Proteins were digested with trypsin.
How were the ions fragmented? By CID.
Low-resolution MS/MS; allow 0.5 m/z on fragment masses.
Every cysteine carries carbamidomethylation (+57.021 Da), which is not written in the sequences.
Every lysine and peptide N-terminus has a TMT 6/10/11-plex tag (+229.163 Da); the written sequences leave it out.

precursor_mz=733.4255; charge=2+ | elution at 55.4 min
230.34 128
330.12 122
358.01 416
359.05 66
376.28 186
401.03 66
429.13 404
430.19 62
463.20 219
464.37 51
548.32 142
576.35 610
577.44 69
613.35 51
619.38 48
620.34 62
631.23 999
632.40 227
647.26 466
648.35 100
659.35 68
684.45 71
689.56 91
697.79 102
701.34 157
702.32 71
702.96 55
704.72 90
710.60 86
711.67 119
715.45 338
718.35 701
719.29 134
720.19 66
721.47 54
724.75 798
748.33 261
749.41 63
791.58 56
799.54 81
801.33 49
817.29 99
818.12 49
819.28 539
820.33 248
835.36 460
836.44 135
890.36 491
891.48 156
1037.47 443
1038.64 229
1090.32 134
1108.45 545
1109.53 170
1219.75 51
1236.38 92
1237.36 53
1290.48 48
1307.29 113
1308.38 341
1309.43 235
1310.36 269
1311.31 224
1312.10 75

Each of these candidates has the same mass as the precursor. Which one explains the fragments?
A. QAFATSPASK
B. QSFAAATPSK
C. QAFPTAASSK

Answer: A

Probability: 99%
Fragment ions: 330.12: a1 | 358.01: b1 | 376.28: y1 | 429.13: b2 | 430.19: b2 iso1 | 463.20: y2 | 464.37: y2 iso1 | 548.32: a3 | 576.35: b3 | 577.44: b3 iso1 | 613.35: y4-H2O | 619.38: a4 | 631.23: y4 | 632.40: y4 iso1 | 647.26: b4 | 648.35: b4 iso1 | 701.34: y5-NH3 | 702.32: y5-NH3 iso1 | 718.35: y5 | 719.29: y5 iso1 | 724.75: precursor-H2O(2+) | 748.33: b5 | 749.41: b5 iso1 | 801.33: y6-H2O | 817.29: b6-H2O | 818.12: b6-H2O iso1 | 819.28: y6 | 820.33: y6 iso1 | 835.36: b6 | 836.44: b6 iso1 | 890.36: y7 | 891.48: y7 iso1 | 1037.47: y8 | 1038.64: y8 iso1 | 1090.32: b9 | 1108.45: y9 | 1109.53: y9 iso1